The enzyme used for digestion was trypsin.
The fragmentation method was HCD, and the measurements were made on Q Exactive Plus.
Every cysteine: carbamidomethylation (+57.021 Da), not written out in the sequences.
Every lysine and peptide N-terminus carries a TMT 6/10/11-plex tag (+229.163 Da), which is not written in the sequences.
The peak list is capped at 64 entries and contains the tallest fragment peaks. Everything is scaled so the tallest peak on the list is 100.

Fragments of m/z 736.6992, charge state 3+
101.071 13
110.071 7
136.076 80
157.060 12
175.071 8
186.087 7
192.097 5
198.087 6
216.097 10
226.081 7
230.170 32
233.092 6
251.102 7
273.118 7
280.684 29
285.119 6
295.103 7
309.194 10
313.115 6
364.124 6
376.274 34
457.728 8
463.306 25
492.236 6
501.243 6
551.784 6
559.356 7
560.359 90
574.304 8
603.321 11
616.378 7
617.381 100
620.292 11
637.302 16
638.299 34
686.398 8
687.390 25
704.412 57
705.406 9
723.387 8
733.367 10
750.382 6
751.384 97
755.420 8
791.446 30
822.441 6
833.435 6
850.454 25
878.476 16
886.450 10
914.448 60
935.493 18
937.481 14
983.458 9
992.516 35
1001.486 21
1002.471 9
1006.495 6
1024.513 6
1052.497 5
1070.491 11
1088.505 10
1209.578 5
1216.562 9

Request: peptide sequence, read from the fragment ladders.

Precursor m/z = 736.6992, charge = 3+, neutral mass = 2207.076 Da.

y ladder from the C-terminus, baseline water + proton = 19.018:
y1 376.274: +357.256 = K(+229.16)
y2 463.306: +87.032 = S
y3 560.359: +97.053 = P
y4 617.381: +57.022 = G
y5 704.412: +87.031 = S
y6 791.446: +87.034 = S
y7 878.476: +87.030 = S
y8 935.493: +57.017 = G
y9 992.516: +57.023 = G
MH+ - last y ion: 1215.57 = a gap (residues unknown)

b series from the N-terminal end, starting value H+ (1.007):
b? 638.299: +637.292 = a gap (residues unknown)
b? 751.384: +113.085 = L/I
b? 914.448: +163.064 = Y
b? 1001.486: +87.038 = S
b? 1088.505: +87.019 = S
b? 1216.562: +128.057 = Q

Partial sequence: {637.292}LYSSQGGSSSGPSK. I and L are not distinguished.

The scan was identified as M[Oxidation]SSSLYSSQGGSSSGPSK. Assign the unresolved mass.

637.292 Da is [TMT6plex]-M[Oxidation]SSS, whose residues add up to 637.294.
Its calculated mass is 2207.078 Da, and the precursor gives 2207.076.

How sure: 0.99
Peaks accounted for:
mz,ion
617.381,y4
751.384,b5
560.359,y3
136.076,Y immonium
914.448,b6
704.412,y5
992.516,y9
376.274,y1
638.299,b4
230.170,whole tag
791.446,y6
280.684,y3(2+)
463.306,y2
687.390,y5-17
850.454,b6-64
1001.486,b7
935.493,y8
878.476,y7
937.481,b7-64
101.071,Q immonium
157.060,int SS-18
620.292,b4-18
1070.491,b8-18
733.367,b5-18
1088.505,b8
886.450,a6
216.097,int SQ
309.194,y4(2+)
1216.562,b9
983.458,b7-18
574.304,b4-64
175.071,int SS
723.387,a5
686.398,y5-18
251.102,int YS
186.087,int QG
273.118,int SQG
198.087,int SQ-18
233.092,int YS-18
1024.513,b8-64
551.784,y10-18(2+)